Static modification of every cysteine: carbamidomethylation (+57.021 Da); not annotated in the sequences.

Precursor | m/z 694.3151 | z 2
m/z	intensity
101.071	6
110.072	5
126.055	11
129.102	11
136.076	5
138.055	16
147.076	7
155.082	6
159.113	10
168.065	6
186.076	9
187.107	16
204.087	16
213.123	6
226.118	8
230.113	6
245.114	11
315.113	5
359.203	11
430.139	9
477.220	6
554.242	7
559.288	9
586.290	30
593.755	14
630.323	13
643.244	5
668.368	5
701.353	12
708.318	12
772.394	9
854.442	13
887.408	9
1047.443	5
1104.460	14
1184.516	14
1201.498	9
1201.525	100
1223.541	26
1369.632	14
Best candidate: SVPGCDAAAAEPSR (0.99)
PTMs: only the fixed ones; Explained intensity: 48%; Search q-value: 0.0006; From protein: RNA cytosine C(5)-methyltransferase NSUN2 (Nsun2, Q1HFZ0); Position in protein: 744-757; Protein's organism: Mus musculus; Observed mass: 1386.616 Da; Residues whose order the peaks leave open: S1-V2, A10-E11, P12-R14
Peaks accounted for: 1201.525 is y12, 187.107 is b2, 1104.460 is y11, 1184.516 is y12-NH3, 630.323 is y6, 701.353 is y7, 359.203 is y3, 159.113 is a2, 430.139 is int(PGCD), 772.394 is y8, 559.288 is y5, 887.408 is y9, 155.082 is int(PG), 1047.443 is y10, 315.113 is int(PGC)

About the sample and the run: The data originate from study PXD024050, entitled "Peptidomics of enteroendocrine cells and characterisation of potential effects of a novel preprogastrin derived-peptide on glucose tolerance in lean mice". organism=Mus musculus. Proteolytic digestion was not part of the sample preparation. Instrument | Q Exactive.